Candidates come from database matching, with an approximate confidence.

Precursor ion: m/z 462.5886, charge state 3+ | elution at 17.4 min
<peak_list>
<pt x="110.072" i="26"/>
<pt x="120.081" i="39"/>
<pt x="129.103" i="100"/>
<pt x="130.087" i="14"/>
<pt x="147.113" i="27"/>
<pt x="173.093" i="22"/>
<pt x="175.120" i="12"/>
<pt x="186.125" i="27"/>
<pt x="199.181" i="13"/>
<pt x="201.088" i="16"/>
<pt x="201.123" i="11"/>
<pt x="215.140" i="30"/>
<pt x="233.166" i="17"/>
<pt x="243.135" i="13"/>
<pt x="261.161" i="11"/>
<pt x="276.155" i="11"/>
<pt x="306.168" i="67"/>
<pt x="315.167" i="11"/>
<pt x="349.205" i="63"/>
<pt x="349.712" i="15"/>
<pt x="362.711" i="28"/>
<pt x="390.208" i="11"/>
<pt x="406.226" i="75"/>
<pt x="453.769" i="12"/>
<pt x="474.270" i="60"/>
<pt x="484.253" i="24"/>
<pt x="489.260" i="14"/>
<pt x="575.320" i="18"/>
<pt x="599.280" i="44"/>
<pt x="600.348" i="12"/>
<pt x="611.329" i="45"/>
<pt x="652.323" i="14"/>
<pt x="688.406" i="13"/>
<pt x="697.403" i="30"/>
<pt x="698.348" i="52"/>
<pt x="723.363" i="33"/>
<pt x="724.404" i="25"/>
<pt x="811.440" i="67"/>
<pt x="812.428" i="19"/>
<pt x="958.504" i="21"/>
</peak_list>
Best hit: GKELFLVDHAEK (confidence 99%)
Calculated monoisotopic mass: 1384.7351 Da; Matched intensity: 52%; Cleavages seen: 9 of 11; Taxon: Methanococcus maripaludis; Precursor neutral mass: 1384.744 Da
Peaks accounted for: 147.11 (y1); 276.16 (y2); 484.25 (y4); 599.28 (y5); 698.35 (y6); 811.44 (y7); 958.50 (y8); 186.13 (b2); 315.17 (b3); 575.32 (b5); 688.41 (b6); 129.10 (y1-H2O); 130.09 (y1-NH3); 173.09 (int(AE-CO)); 201.09 (int(AE)); 215.14 (int(EL-CO)); 233.17 (int(LF-CO)); 243.14 (int(EL)); 261.16 (int(LF)); 110.07 (H immonium); 120.08 (F immonium)

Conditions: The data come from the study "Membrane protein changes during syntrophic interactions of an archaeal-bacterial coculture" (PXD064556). Species listed for the study: Nitratidesulfovibrio vulgaris str. Hildenborough and Methanococcus maripaludis S2. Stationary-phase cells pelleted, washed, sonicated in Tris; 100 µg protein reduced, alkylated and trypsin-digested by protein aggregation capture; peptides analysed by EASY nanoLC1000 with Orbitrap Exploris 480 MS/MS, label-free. Sample details: material: whole cells; medium: CCMA medium, anaerobic, 37 °C; time: stationary phase. Digestion: trypsin. MS instrument: Orbitrap Exploris 480 | fragmentation: HCD.